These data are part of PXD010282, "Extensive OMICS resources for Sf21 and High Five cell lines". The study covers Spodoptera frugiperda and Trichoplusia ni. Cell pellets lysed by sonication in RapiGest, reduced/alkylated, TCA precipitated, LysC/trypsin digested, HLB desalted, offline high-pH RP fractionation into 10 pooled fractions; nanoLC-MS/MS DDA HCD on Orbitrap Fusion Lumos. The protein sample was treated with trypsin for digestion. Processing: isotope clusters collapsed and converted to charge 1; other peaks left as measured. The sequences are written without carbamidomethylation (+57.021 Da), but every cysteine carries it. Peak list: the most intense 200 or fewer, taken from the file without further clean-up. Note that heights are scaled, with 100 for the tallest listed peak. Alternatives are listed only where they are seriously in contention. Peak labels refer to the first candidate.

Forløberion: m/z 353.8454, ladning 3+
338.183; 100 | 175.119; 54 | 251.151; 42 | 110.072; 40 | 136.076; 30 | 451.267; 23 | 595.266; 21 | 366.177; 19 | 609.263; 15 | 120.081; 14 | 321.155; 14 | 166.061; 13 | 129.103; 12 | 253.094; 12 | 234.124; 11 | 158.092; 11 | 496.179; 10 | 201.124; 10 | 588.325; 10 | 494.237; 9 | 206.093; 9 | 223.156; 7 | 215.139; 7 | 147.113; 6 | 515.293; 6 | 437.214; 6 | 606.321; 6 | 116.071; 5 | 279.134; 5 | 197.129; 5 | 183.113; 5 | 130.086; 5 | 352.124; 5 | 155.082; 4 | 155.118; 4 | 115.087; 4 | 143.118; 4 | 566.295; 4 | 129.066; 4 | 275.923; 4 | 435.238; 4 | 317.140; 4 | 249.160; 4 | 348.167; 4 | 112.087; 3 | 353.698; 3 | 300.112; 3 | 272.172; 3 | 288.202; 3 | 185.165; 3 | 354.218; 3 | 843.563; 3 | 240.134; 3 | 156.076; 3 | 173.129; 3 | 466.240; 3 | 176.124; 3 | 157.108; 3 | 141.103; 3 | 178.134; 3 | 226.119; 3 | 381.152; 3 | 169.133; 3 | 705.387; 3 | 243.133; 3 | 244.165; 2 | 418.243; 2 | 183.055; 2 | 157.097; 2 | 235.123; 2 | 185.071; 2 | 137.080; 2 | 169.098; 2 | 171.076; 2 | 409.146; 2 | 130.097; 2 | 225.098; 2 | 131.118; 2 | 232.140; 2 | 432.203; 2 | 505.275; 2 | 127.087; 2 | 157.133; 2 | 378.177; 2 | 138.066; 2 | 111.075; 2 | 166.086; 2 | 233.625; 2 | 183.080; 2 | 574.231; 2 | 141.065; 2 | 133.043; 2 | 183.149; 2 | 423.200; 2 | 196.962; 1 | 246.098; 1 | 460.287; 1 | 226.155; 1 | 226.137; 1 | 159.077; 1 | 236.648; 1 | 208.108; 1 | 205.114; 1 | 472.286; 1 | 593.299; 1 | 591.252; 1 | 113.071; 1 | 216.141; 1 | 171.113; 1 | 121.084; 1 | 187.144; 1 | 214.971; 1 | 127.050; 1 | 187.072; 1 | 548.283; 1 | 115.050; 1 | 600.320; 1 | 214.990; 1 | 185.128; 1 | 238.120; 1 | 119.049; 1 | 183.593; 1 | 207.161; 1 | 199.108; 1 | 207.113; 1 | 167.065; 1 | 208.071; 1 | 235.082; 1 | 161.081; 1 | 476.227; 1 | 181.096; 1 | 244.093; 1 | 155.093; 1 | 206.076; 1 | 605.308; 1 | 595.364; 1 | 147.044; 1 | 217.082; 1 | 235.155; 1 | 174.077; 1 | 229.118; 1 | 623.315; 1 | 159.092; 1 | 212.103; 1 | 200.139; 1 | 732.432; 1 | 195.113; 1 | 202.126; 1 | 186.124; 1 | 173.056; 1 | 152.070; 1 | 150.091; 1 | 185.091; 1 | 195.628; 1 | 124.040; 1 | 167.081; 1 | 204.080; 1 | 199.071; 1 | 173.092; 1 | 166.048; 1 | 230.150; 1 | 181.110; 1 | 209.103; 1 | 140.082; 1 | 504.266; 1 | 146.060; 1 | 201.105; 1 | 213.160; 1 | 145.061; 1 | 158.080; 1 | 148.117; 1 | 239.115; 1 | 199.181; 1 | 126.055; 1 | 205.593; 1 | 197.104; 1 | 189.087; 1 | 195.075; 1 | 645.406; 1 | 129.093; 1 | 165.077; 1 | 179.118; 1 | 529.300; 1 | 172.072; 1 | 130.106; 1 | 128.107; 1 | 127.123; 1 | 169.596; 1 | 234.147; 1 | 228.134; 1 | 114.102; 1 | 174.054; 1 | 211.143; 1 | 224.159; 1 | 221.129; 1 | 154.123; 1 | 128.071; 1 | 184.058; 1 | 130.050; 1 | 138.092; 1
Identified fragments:
y1 +R	175.12
y2 +Y	338.18
y2++	169.60
y3 +I	451.27
y3++	226.14
y4 +D	566.30
y5 +G	623.32
b2 +LH	251.15
b3 +D	366.18
b3++	183.59
b4 +A	437.21
b5 +G	494.24
b6 +D	609.26
y1-H2O	157.11
y1-NH3	158.09
y2-NH3	321.16
y2-NH3++	161.08
y4-H2O	548.28
y5-H2O	605.31
b5-H2O	476.23
b6-H2O	591.25
a2	223.16
a5	466.24
parent-NH3+++	348.17
internal-AG	129.07
internal-GD-CO	145.06
internal-DA-CO	159.08
internal-GD	173.06
internal-DA	187.07
internal-DI-CO	201.12
internal-HD-CO	225.10
internal-DI	229.12
internal-DAG	244.09
internal-HD	253.09
internal-HDAG	381.15
imm. H	110.07
imm. R-NH3	112.09
imm. Y	136.08
imm. H isotope	111.08
imm. Y isotope	137.08
y1 isotope	176.12
internal-DI-CO isotope	202.13
a2 isotope	224.16
Leading candidate: LHDAGDIYR [confident, 99%]
Mods: none; Calculated mass: 1058.5145 Da; Share of listed intensity explained: 55%; Bonds covered: 7 of 8; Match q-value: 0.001; Observed mass: 1058.514 Da